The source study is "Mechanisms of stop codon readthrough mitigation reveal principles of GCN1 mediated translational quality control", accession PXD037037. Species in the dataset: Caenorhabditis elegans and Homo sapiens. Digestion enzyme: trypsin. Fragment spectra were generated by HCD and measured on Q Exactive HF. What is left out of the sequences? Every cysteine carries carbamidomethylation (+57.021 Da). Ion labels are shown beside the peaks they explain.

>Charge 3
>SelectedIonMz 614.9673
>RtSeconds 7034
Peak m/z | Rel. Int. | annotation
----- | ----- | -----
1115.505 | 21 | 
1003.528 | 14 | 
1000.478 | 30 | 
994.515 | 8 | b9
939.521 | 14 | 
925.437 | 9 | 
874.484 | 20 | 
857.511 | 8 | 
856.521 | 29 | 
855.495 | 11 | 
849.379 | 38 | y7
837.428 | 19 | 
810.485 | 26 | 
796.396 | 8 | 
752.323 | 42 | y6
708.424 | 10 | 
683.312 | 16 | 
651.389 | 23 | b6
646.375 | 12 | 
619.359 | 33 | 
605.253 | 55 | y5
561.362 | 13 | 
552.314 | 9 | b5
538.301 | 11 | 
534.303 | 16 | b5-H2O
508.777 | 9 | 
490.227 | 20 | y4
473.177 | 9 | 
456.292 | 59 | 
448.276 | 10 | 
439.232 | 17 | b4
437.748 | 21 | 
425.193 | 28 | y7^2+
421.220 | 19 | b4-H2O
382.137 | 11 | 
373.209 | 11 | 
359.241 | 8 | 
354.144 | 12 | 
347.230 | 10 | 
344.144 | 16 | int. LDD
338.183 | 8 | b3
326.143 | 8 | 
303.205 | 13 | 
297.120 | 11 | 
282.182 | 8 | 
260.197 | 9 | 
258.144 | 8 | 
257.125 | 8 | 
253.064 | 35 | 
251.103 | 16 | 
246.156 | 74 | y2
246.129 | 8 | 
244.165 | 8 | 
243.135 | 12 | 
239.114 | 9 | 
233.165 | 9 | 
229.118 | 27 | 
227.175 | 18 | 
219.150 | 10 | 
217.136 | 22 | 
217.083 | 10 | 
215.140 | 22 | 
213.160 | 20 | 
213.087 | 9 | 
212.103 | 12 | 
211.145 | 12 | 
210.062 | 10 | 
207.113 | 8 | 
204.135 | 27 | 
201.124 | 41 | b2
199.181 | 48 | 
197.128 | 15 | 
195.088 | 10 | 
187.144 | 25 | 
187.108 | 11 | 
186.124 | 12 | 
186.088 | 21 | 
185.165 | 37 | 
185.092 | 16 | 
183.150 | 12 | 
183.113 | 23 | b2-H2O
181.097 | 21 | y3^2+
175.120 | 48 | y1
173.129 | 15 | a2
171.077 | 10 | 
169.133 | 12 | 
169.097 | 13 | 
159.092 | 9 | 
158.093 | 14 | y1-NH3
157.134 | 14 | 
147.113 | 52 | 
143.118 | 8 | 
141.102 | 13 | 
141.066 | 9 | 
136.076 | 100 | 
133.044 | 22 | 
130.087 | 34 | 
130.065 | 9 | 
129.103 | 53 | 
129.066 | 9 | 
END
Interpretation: ISHTIVLDDPFDEDAR (firm)
Mods: none | Monoisotopic mass: 1841.8796 Da | Matched intensity: 27% | Bonds covered: 12 of 15 | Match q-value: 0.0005 | Protein: Peptidyl-prolyl cis-trans isomerase sig-7 (sig-7, G5EEW6) | Residues: 156-171 | Taxon: Caenorhabditis elegans